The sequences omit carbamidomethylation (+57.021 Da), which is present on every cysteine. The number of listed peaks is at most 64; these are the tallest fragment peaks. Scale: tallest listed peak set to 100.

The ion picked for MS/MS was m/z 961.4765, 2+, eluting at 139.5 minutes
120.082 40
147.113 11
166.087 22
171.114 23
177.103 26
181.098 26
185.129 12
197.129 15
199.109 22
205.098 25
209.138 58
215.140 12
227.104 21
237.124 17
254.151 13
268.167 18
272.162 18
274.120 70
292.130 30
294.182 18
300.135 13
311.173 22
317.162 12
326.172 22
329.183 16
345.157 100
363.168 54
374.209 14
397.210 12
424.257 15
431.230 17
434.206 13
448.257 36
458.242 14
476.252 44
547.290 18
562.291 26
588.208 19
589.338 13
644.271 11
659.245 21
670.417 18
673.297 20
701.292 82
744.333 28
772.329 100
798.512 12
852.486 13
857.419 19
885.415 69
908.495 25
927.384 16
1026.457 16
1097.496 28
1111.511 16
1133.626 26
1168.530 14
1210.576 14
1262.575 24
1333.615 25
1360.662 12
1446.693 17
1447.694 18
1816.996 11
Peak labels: Imm-F (120.08), y(1) (166.09), a(2) (177.10), b(2) (205.10), y(2) (237.12), int SAI-H2O (254.15), int SAI (272.16), b(3)-H2O (274.12), b(3) (292.13), int PEV (326.17), b(4)-H2O (345.16), b(4) (363.17), int PEVA (397.21), a(5) (448.26), b(5)-H2O (458.24), b(5) (476.25), y(5) (562.29), b(6) (589.34), y(11) (1262.58), y(12) (1333.62), b(13) (1360.66), y(13) (1446.69), y(13) iso1 (1447.69)
Plausible peptides:
1. GFSAILAGDYDHLPEVAF | 0.99
PTMs: none
Chemical formula: C90H128N20O27
Monoisotopic mass: 1920.9258 Da
Precursor error: +6.6 ppm
Share of listed intensity explained: 42%
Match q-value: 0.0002
Measured neutral mass: 1920.938 Da
Specificity: one end was not made by the enzyme

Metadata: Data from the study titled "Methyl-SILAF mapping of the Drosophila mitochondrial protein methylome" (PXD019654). Species of origin: Drosophila melanogaster. Peptides were produced with trypsin as the protease. Precursors were fragmented using HCD.